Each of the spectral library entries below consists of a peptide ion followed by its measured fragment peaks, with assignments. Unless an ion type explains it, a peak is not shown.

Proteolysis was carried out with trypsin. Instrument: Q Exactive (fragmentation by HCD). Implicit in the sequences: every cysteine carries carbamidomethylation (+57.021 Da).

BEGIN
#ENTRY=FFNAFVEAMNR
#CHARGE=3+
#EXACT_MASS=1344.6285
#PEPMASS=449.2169
m/z Abundance ion
102.055 263 immonium E
104.053 124 immonium M
112.087 33 immonium R-NH3
120.081 999 immonium F
158.093 75 y1-NH3
173.092 20 int(EA-CO)
175.091 25 int(AM-CO)
175.120 175 y1
183.078 18 int(EA-H2O)
186.088 64 int(NA)
191.118 18 int(AF-CO)
201.087 21 int(EA)
201.124 51 int(VE-CO)
203.086 28 int(AM)
210.605 25 y3^2
219.113 31 int(AF)
219.150 32 int(FV-CO)
229.118 35 int(VE)
246.092 31 int(MN)
246.124 15 y4^2
247.144 21 int(FV)
262.119 64 int(FN)
267.150 123 a2
272.136 146 y2-NH3
289.163 201 y2
295.145 121 b2
300.157 13 int(VEA)
318.182 21 int(AFV)
333.157 242 int(FNA)
403.177 52 y3-NH3
409.188 245 b3
420.203 291 y3
447.226 15 int(AFVE)
452.231 92 a4
463.196 65 b4-NH3
474.216 37 y4-NH3
480.226 261 b4
491.241 583 y4
599.298 49 a5
602.273 154 y5-H2O
610.267 44 b5-NH3
620.284 574 y5
627.293 61 b5
709.333 13 b6-NH3
719.351 135 y6
END
Conf.: almost certain, 99%

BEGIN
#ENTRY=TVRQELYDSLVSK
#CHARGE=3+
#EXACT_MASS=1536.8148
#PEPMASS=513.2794
m/z Abundance ion
129.103 235 y1-H2O
130.087 88 y1-NH3
136.076 999 immonium Y
147.113 187 y1
173.129 528 a2
187.108 33 int(VS)
201.124 190 b2
215.140 33 y4-NH3^2
216.135 62 y2-H2O
234.145 331 y2
251.103 44 int(YD-CO)
279.099 79 int(YD)
298.140 99 int(DSL-H2O)
307.667 105 b5^2
316.151 106 int(DSL)
333.214 175 y3
348.119 43 int(YDS-H2O)
355.201 31 b6-H2O^2
357.223 65 b3
364.209 46 b6^2
366.131 40 int(YDS)
414.208 70 int(RQE)
415.218 58 int(DSLV)
446.298 58 y4
479.214 43 int(LYDS)
485.285 102 b4
533.333 249 y5
586.333 154 a5
596.314 32 b5-H2O
597.302 30 b5-NH3
614.328 690 b5
630.348 35 y6-H2O
648.359 396 y6
669.363 79 y11^2
699.414 60 a6
727.412 418 b6
811.422 355 y7
END
Conf.: almost certain, 99%

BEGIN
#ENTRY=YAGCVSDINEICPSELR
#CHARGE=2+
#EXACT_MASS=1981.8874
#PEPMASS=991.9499
m/z Abundance ion
175.119 371 y1
207.114 121 a2
235.109 163 b2
288.205 230 y2
289.097 76 int(AGC)
292.131 154 b3
317.130 88 int(GCV)
424.165 99 a4
452.163 187 b4
523.238 69 a5
551.234 88 b5
601.333 864 y5
735.277 68 b7-H2O
753.284 67 b7
761.365 887 y6
766.383 81 y13^2
874.448 377 y7
1003.491 254 y8
1117.540 757 y9
1230.621 415 y10
1345.651 343 y11
1432.681 999 y12
END
Conf.: almost certain, 99%